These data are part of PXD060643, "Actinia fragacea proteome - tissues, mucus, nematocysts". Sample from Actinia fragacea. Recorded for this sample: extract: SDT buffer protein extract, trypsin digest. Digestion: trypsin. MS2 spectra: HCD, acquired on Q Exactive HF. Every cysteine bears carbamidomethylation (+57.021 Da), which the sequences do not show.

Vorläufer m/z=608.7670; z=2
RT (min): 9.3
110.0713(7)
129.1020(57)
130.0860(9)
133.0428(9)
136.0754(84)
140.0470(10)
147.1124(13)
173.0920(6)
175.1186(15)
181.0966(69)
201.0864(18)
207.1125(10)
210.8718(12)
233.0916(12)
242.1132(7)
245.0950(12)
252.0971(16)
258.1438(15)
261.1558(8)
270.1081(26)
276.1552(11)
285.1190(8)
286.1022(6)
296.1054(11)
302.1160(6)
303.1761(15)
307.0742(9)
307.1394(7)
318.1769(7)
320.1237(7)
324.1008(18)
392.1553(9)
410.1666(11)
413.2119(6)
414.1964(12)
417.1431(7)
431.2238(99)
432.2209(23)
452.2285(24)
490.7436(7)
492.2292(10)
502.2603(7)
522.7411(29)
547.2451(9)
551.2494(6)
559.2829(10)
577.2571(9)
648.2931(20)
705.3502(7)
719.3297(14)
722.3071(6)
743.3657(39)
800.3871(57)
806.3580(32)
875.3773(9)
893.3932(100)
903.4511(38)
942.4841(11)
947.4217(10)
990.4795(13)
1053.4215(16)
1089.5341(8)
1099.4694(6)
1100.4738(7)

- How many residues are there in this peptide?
  13 residues.

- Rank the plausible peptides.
  DGPM[Oxidation]GPSGAP[Oxidation]GNK
Chance of being right: 90%

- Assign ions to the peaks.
  - 431.2238: y(4)
- 129.1020: y(1)-H2O
- 800.3871: y(9)
- 743.3657: y(8)
- 522.7411: y(11)²⁺
- 270.1081: b(3)
- 252.0971: b(3)-H2O
- 147.1124: y(1)
- 414.1964: y(4)-NH3
- 410.1666: b(5)-CH4SO
- 559.2829: y(6)
- 947.4217: y(10)
- 130.0860: y(1)-NH3
- 261.1558: y(2)
- 285.1190: internal P[Oxidation]GN
- 417.1431: b(4)
- 242.1132: a(3)
- 490.7436: y(11)-CH4SO²⁺
- 318.1769: y(3)
- 502.2603: y(5)
- 722.3071: b(9)-CH4SO
- 551.2494: y(12)²⁺
- 302.1160: internal GPM[Oxidation]
- 413.2119: y(4)-H2O

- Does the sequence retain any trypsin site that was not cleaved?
  None present.

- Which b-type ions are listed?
  b3 and b4.

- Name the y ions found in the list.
  y1, y2, y3, y4, y5, y6, y8, y9, y10, y11 and y12.

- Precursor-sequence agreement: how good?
  Calculated m/z: 608.7668; error: +0.4 ppm.